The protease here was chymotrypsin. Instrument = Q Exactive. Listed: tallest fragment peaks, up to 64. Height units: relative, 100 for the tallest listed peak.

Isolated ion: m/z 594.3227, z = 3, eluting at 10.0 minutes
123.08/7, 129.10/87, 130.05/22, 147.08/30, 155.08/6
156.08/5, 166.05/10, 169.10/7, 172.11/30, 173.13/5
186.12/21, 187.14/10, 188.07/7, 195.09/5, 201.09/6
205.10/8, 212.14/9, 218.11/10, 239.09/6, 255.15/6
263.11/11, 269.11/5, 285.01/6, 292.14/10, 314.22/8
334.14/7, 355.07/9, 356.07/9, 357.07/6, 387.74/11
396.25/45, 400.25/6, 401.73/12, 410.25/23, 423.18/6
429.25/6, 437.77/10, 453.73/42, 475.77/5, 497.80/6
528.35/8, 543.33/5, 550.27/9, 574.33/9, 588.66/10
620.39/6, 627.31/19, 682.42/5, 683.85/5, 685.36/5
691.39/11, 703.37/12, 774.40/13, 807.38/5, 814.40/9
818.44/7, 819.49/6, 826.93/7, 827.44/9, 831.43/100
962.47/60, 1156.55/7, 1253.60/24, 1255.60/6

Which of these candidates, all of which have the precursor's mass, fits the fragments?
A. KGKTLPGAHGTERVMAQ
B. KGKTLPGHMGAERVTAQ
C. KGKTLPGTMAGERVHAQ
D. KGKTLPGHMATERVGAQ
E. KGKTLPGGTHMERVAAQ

B

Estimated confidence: very high, 99%
Peak identities:
| m/z | ion |
|---|---|
| 130.05 | y1-NH3 |
| 147.08 | y1 |
| 155.08 | internal-PG |
| 169.10 | b2-NH3 |
| 186.12 | b2 |
| 195.09 | internal-GH |
| 201.09 | y2-NH3 |
| 218.11 | y2 |
| 269.11 | internal-HM |
| 292.14 | internal-PGH |
| 314.22 | b3 |
| 400.25 | internal-GKTL |
| 401.73 | b8-NH3++ |
| 410.25 | b8++ |
| 423.18 | internal-PGHM |
| 475.77 | b9++ |
| 528.35 | b5 |
| 550.27 | y10++ |
| 574.33 | y5 |
| 627.31 | y12++ |
| 682.42 | b7 |
| 683.85 | y13++ |
| 685.36 | y6-H2O |
| 703.37 | y6 |
| 774.40 | y7 |
| 814.40 | y8-NH3 |
| 819.49 | b8 |
| 826.93 | y16++ |
| 827.44 | y16++ isotope |
| 831.43 | y8 |
| 962.47 | y9 |
| 1156.55 | y11 |
| 1253.60 | y12 |